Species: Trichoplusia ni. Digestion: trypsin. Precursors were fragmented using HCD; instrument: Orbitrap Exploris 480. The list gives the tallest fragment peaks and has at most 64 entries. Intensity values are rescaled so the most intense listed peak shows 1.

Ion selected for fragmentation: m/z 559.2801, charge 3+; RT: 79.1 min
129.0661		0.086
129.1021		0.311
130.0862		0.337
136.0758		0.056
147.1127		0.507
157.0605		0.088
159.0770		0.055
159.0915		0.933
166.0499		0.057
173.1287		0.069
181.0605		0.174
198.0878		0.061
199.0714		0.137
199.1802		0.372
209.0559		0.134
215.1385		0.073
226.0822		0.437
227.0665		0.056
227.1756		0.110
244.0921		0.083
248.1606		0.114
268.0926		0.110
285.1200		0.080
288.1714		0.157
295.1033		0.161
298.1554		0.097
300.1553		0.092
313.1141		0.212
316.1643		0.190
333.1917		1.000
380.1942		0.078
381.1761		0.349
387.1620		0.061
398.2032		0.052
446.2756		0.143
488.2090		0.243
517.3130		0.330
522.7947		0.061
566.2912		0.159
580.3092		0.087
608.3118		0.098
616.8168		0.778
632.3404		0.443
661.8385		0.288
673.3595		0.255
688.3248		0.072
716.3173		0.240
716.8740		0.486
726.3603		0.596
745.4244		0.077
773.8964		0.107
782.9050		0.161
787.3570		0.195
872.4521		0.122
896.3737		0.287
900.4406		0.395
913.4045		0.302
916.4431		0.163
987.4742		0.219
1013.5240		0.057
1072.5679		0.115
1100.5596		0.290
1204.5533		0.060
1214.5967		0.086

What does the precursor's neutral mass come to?
1674.818 Da, the result of (m/z minus 1.00728) times 3.

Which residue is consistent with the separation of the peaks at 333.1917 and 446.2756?
The gap is 113.0839, which matches leucine or isoleucine (L/I), residue mass 113.0841.

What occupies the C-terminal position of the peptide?
Lysine, written K.

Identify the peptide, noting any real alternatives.
ENSLTRDDLDAIWK (confident, 99%)

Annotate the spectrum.
y1 147.1127, y2 333.1917, y3 446.2756, y4 517.3130, y5 632.3404, y6 745.4244, y9²⁺ 566.2912, y10²⁺ 616.8168, y11²⁺ 673.3595, y12²⁺ 716.8740, y13²⁺ 773.8964, b2 244.0921, y1-H2O 129.1021, y1-NH3 130.0862, y2-NH3 316.1643, b2-H2O 226.0822, b2-NH3 227.0665, b3-H2O 313.1141, b8-H2O 913.4045, LT internal 215.1385, LDA internal 300.1553, RDD internal 387.1620, TRDD internal 488.2090, W immonium 159.0915

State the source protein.
ubiquitinyl hydrolase 1 (LOC113492721, A0A7E5VD15), residues 435 to 448.

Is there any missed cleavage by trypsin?
The missed-cleavage count is 1, with no cut after R6.